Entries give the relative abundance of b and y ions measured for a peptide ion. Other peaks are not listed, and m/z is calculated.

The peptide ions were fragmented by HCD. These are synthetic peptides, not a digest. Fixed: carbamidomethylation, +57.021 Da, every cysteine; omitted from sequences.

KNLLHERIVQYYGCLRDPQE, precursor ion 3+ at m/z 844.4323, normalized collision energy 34
1031.992 = 100 y16^2+
974.436 = 81 y8
1088.534 = 66 y17^2+
1145.076 = 51 y18^2+
1202.097 = 47 y19^2+
373.172 = 46 y3
1137.499 = 46 y9
616.367 = 41 b10^2+
552.338 = 39 b9^2+
963.462 = 32 y15^2+
356.229 = 30 b3
243.145 = 27 b2
446.262 = 27 b7^2+
898.941 = 25 y14^2+
1080.063 = 22 b17^2+
1300.563 = 22 y10
697.899 = 22 b11^2+
148.060 = 19 y1
502.804 = 19 b8^2+
757.384 = 17 y6
469.313 = 16 b4
917.415 = 15 y7
1103.668 = 14 b9
644.300 = 13 y5
606.372 = 12 b5
779.430 = 12 b12^2+
488.199 = 10 y4
735.415 = 10 b6
276.119 = 9 y2
1428.621 = 8 y11
1231.727 = 6 b10
807.941 = 6 b13^2+
1128.589 = 5 b18^2+
944.499 = 5 b15^2+

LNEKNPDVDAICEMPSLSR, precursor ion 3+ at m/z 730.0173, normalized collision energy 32
979.434 = 100 y8
559.320 = 77 y5
690.360 = 42 y6
819.403 = 38 y7
513.249 = 27 b9^2+
175.119 = 21 y1
1096.527 = 19 b10
485.272 = 18 b4
280.164 = 9 y5^2+
228.134 = 9 b2
599.315 = 8 b5
1092.518 = 8 y9
262.151 = 7 y2
1025.490 = 7 b9
811.394 = 7 b7
1278.582 = 5 y11
548.767 = 5 b10^2+
462.267 = 5 y4
406.201 = 4 b7^2+

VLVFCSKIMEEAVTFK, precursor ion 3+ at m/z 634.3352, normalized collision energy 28
844.923 = 100 y14^2+
795.389 = 67 y13^2+
213.160 = 48 b2
721.855 = 29 y12^2+
901.465 = 20 y15^2+
954.460 = 13 y8
1067.544 = 9 y9
395.229 = 8 y3
823.420 = 8 y7
312.228 = 7 b3
694.377 = 5 y6
294.181 = 5 y2
641.839 = 5 y11^2+
565.334 = 4 y5
1282.671 = 4 y11
147.113 = 4 y1
494.297 = 3 y4
834.454 = 3 b7
947.538 = 3 b8
598.323 = 2 y10^2+
1442.702 = 1 y12
477.734 = 1 y8^2+
706.359 = 1 b6

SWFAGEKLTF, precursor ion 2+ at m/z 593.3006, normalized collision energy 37
274.119 = 100 b2
166.086 = 29 y1
508.313 = 12 y4
267.134 = 10 y2
421.187 = 9 b3
912.483 = 9 y8
765.414 = 8 y7
694.377 = 8 y6
919.467 = 4 b8

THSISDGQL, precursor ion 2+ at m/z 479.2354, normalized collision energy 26
132.102 = 100 y1
826.369 = 85 b8
641.289 = 39 b6
698.310 = 34 b7
526.262 = 27 b5
439.230 = 23 b4
239.114 = 17 b2
349.659 = 12 b7^2+
326.146 = 8 b3
321.148 = 5 b6^2+
260.160 = 4 y2

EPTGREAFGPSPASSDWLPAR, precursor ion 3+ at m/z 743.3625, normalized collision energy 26
550.280 = 100 y10^2+
1099.553 = 61 y10
343.209 = 45 y3
931.463 = 41 y8
844.431 = 27 y7
1002.500 = 22 y9
642.372 = 21 y5
456.293 = 19 y4
1129.527 = 18 b11
757.399 = 17 y6
670.833 = 17 y13^2+
541.273 = 12 b5
945.442 = 11 b9
1186.585 = 9 y11
888.421 = 8 b8
1001.492 = 7 y19^2+
565.267 = 6 b11^2+
649.312 = 5 b13^2+
744.367 = 5 y14^2+
943.439 = 4 b18^2+
950.969 = 4 y18^2+
175.119 = 4 y1
1283.638 = 3 y12
741.353 = 3 b7
793.858 = 2 b16^2+
1340.659 = 2 y13
692.828 = 2 b14^2+
593.796 = 1 y11^2+
466.235 = 1 y8^2+
613.794 = 1 b12^2+
246.156 = 1 y2
670.315 = 1 b6
321.690 = 1 y5^2+
521.751 = 1 b10^2+
886.897 = 1 b17^2+
922.458 = 1 y17^2+
227.103 = 1 b2
473.225 = 1 b9^2+
172.108 = 1 y3^2+

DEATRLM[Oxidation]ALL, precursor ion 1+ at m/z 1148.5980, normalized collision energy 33
1033.571 = 100 y9
573.263 = 55 b5
904.528 = 24 y8
1017.503 = 18 b9
316.114 = 17 b3
686.347 = 13 b6
417.162 = 13 b4
245.077 = 12 b2
833.382 = 6 b7
463.258 = 4 y4

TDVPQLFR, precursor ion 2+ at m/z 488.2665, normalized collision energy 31
660.383 = 100 y5
330.695 = 44 y5^2+
217.082 = 43 b2
175.119 = 11 y1
759.451 = 10 y6
563.330 = 9 y4
322.187 = 7 y2
435.271 = 7 y3
316.150 = 5 b3
380.229 = 4 y6^2+
874.478 = 4 y7
654.346 = 2 b6

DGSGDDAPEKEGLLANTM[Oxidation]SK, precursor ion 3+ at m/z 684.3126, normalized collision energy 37
173.056 = 100 b2
667.308 = 95 y6
717.369 = 49 y13^2+
596.271 = 48 y5
780.392 = 48 y7
260.088 = 43 b3
234.145 = 42 y2
604.321 = 41 y11^2+
482.228 = 35 y4
950.498 = 31 y9
381.180 = 28 y3
147.113 = 25 y1
1079.540 = 18 y10
752.887 = 15 y14^2+
1158.455 = 12 b12
432.136 = 10 b5
1207.635 = 9 y11
893.476 = 8 y8

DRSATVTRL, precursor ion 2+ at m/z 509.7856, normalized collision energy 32
452.272 = 100 y8^2+
747.436 = 24 y7
444.238 = 17 b8^2+
630.321 = 13 b6
589.367 = 10 y5
660.404 = 10 y6
272.135 = 7 b2
731.368 = 6 b7
531.252 = 5 b5
488.319 = 4 y4
389.251 = 3 y3
132.102 = 3 y1
359.167 = 1 b3
366.188 = 1 b7^2+

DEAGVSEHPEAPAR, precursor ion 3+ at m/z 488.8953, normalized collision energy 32
640.341 = 100 y6
610.805 = 61 y12^2+
245.077 = 57 b2
575.286 = 42 y11^2+
497.241 = 33 y9^2+
389.204 = 22 y7^2+
414.246 = 17 y4
777.400 = 15 y7
546.775 = 13 y10^2+
175.119 = 12 y1
993.475 = 10 y9
320.674 = 10 y6^2+
343.209 = 9 y3
316.114 = 5 b3
373.135 = 5 b4
906.443 = 5 y8
453.725 = 5 y8^2+
543.289 = 3 y5
472.204 = 3 b5

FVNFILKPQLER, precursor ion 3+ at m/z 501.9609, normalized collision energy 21
629.369 = 100 y10^2+
572.348 = 18 y9^2+
498.814 = 17 y8^2+
247.144 = 16 b2
678.904 = 8 y11^2+
442.272 = 8 y7^2+
642.357 = 6 y5
361.187 = 6 b3
385.730 = 3 y6^2+
321.682 = 2 y5^2+
508.255 = 2 b4
883.536 = 1 y7
770.452 = 1 y6
734.424 = 1 b6
175.119 = 1 y1
996.620 = 1 y8
417.246 = 1 y3
431.763 = 1 b7^2+
545.304 = 1 y4
862.519 = 1 b7
304.162 = 1 y2

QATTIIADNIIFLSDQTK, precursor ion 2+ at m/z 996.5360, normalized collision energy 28
1477.790 = 100 y13
1364.706 = 97 y12
838.430 = 44 y7
1293.668 = 43 y11
951.515 = 34 y8
578.278 = 33 y5
691.362 = 19 y6
1178.642 = 19 y10
515.282 = 18 b5
200.103 = 16 b2
1691.921 = 15 y15
1590.874 = 14 y14
301.151 = 10 b3
491.246 = 10 y4
402.198 = 9 b4
628.366 = 9 b6
1064.599 = 9 y9
1792.969 = 8 y16
376.219 = 6 y3
1041.557 = 6 b10
248.160 = 4 y2
928.473 = 3 b9
814.430 = 3 b8
699.404 = 2 b7
147.113 = 1 y1

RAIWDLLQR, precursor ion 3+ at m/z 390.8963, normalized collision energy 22
642.336 = 100 b5
416.262 = 99 y3
303.178 = 60 y2
341.230 = 42 b3
529.346 = 35 y4
755.420 = 32 b6
644.373 = 27 y5
527.309 = 13 b4
265.176 = 11 y4^2+
208.634 = 10 y3^2+
264.158 = 10 b4^2+
175.119 = 7 y1
321.672 = 4 b5^2+
228.146 = 3 b2
322.690 = 1 y5^2+
378.214 = 1 b6^2+
868.504 = 1 b7
830.452 = 1 y6
415.730 = 1 y6^2+